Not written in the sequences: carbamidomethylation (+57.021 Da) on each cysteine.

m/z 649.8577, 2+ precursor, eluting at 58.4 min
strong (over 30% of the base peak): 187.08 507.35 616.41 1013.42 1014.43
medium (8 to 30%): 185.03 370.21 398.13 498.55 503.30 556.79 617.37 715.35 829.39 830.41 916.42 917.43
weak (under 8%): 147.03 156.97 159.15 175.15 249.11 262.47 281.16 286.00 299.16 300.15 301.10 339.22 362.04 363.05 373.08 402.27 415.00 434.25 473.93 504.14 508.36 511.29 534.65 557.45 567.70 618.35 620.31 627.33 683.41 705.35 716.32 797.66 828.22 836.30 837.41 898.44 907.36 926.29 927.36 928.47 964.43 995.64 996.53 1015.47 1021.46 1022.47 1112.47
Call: GEVPSNVITNIR
Posterior probability: 0.99
Modifications: none
Theoretical neutral mass: 1297.6990 Da
Backbone bonds with an ion: 9 of 11
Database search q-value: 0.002
Taxon: Filifactor alocis
Observed mass: 1297.701 Da
Specificity: one end was not made by the enzyme
Order taken from the database: G1-E2, N10-I11
Peak identities: y1 at 175.15; y3 at 402.27; y4 at 503.30; y5 at 616.41; y6 at 715.35; y7 at 829.39; y8 at 916.42; y9 at 1013.42; y9++ at 507.35; y10 at 1112.47; y10++ at 556.79; b2 at 187.08; b3 at 286.00; b7 at 683.41; y1-H2O at 156.97; y8-H2O at 898.44; y9-H2O at 995.64; y9-NH3 at 996.53; a2 at 159.15; y4 iso1 at 504.14; y5 iso1 at 617.37; y6 iso1 at 716.32; y7 iso1 at 830.41; y8 iso1 at 917.43; y9 iso1 at 1014.43

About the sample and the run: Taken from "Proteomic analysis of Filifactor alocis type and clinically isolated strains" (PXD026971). The sample is from Filifactor alocis. The protease used was trypsin. The spectra come from Orbitrap Fusion, and fragmentation was by HCD. Fragments were measured at unit resolution, so match them within 0.5 m/z.